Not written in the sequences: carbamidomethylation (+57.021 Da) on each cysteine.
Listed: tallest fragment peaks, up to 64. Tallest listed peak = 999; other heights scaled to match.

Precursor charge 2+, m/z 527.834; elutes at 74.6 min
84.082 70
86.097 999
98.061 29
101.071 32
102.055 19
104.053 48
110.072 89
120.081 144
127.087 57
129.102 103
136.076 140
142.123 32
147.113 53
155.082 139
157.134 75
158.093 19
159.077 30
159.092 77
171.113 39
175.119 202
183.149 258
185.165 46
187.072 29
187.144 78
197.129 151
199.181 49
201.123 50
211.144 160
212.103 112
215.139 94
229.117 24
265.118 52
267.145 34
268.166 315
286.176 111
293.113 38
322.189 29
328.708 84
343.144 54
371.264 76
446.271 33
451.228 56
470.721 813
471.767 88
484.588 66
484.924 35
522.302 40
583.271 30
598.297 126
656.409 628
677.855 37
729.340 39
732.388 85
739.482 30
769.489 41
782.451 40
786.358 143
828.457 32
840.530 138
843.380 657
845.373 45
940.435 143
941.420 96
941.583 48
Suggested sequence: ITAIPLIASR (confidence 99%)
Modified residues: none
Molecular formula: C48H87N13O13
Calculated monoisotopic mass: 1053.6546 Da
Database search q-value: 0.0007
Neutral mass: 1053.653 Da
Order not shown by the fragments: P5-L6, I7-S9
Peak annotations:
ion	m/z
imm(L/I)	86.097
y(1)-17	158.093
y(1)	175.119
a(2)	187.144
b(2)-18	197.129
b(2)	215.139
b(3)-18	268.166
b(3)	286.176
y(6)^2+	328.708
y(4)	446.271
y(6)	656.409
y(7)	769.489
y(8)	840.530
y(9)	941.583

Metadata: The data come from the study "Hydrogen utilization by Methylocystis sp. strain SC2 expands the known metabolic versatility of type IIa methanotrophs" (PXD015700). The sample analysed here came from Methylocystis hydrogenophila. Sample conditions: strain: SC2; material: cells. Digestion was done with trypsin. Source instrument: Q Exactive.